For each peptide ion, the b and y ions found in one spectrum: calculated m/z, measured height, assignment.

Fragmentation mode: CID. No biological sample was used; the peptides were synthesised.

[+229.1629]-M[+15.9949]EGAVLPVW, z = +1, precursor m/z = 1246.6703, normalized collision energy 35
1042.580   32 = b8
943.512   3 = b7
846.459   100 = b6
733.375   39 = b5
634.307   11 = b4
563.270   2 = b3
506.248   3 = b2

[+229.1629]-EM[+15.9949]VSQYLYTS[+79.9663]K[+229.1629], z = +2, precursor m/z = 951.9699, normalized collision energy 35
1544.727   2 = y10
1360.666   5 = b9
1298.623   4 = y8
1259.618   13 = b8
1096.555   14 = b7
1083.532   3 = y6
983.471   9 = b6
920.469   100 = y5
820.407   9 = b5
807.385   7 = y4
772.867   4 = y10 2+
699.349   2 = y9 2+
692.349   8 = b4
644.322   3 = y3
606.299   2 = y7 2+
605.317   6 = b3
543.274   3 = y2
542.270   1 = y6 2+
506.248   4 = b2
376.276   18 = y1
359.213   5 = b1

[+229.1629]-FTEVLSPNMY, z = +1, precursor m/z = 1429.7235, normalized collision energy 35
1248.650   100 = b9
1117.609   9 = b8
906.513   53 = b6
819.481   33 = b5
724.333   1 = y6
706.397   21 = b4
607.329   18 = b3
524.217   1 = y4
478.286   3 = b2

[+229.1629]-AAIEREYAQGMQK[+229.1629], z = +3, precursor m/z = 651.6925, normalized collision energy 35
1577.794   1 = b12
1261.674   2 = b9
1183.598   3 = y8
1133.615   2 = b8
1062.578   1 = b7
1054.555   4 = y7
899.515   100 = b6
891.492   15 = y6
826.935   18 = y12 2+
820.455   5 = y5
791.416   6 = y11 2+
789.401   8 = b12 2+
770.472   1 = b5
734.874   4 = y10 2+
725.372   10 = b11 2+
692.396   23 = y4
670.353   22 = y9 2+
659.851   7 = b10 2+
635.375   9 = y3
631.341   23 = b9 2+
614.371   12 = b4
592.303   1 = y8 2+
567.311   6 = b8 2+
531.793   5 = b7 2+
504.334   11 = y2
485.328   6 = b3
450.261   6 = b6 2+
446.250   1 = y6 2+
385.740   5 = b5 2+
376.276   15 = y1
372.244   5 = b2
301.207   6 = b1

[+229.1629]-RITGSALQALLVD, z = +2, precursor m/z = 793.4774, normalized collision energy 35
1353.842   4 = b11
1240.757   9 = b10
1127.673   8 = b9
1056.636   6 = b8
928.578   6 = b7
815.494   2 = b6
771.461   1 = y7
744.457   1 = b5
726.959   48 = b12 2+
677.424   100 = b11 2+
620.882   95 = b10 2+
564.340   61 = b9 2+
528.822   22 = b8 2+
464.793   1 = b7 2+

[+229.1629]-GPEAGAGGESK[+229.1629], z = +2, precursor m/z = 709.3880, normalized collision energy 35
1131.584   41 = y10
1042.500   19 = b10
1034.532   5 = y9
955.468   63 = b9
905.489   98 = y8
834.452   84 = y7
826.426   13 = b8
777.430   25 = y6
769.404   18 = b7
712.383   4 = b6
649.372   27 = y4
641.346   48 = b5
592.350   11 = y3
584.324   46 = b4
566.296   23 = y10 2+
517.769   2 = y9 2+
513.287   100 = b3
463.308   89 = y2
453.248   3 = y8 2+
417.730   3 = y7 2+
384.244   4 = b2
376.276   28 = y1
353.700   2 = y5 2+
287.192   25 = b1

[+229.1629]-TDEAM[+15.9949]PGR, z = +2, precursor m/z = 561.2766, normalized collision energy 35
793.360   50 = b5
676.308   50 = y6
575.287   50 = b3
547.266   50 = y5
446.245   100 = b2

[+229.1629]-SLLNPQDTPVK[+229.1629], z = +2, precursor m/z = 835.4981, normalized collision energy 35
1353.794   3 = y10
1294.720   8 = b10
1240.710   9 = y9
1127.626   23 = y8
1098.599   15 = b8
1013.583   72 = y7
997.552   89 = b7
916.530   3 = y6
882.525   6 = b6
788.472   9 = y5
754.466   2 = b5
673.445   100 = y4
657.413   76 = b4
572.397   33 = y3
543.370   33 = b3
507.295   1 = y7 2+
475.344   3 = y2
430.286   20 = b2
376.276   22 = y1
317.202   9 = b1

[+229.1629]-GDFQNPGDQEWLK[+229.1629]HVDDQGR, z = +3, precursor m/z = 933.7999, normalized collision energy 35
1739.903   1 = y12
1616.754   3 = b12
1611.844   1 = y11
1503.670   2 = b11
1482.802   3 = y10
1317.591   10 = b10
1313.140   11 = b19 2+
1296.722   5 = y9
1284.630   2 = b18 2+
1257.104   2 = y19 2+
1220.600   100 = b17 2+
1199.590   31 = y18 2+
1188.548   4 = b9
1183.638   10 = y8
1163.087   79 = b16 2+
1105.573   10 = b15 2+
1062.027   27 = y16 2+
1060.490   70 = b8
1056.039   16 = b14 2+
1005.006   20 = y15 2+
987.510   11 = b13 2+
956.479   1 = y14 2+
945.463   3 = b7
888.441   11 = b6
870.455   68 = y12 2+
826.380   27 = y7
806.426   7 = y11 2+
791.389   44 = b5
741.904   13 = y10 2+
689.321   8 = y6
677.346   16 = b4
648.865   4 = y9 2+
592.323   6 = y8 2+
590.253   8 = y5
549.287   5 = b3
475.226   24 = y4
413.694   1 = y7 2+
402.219   19 = b2
360.199   37 = y3
345.164   3 = y6 2+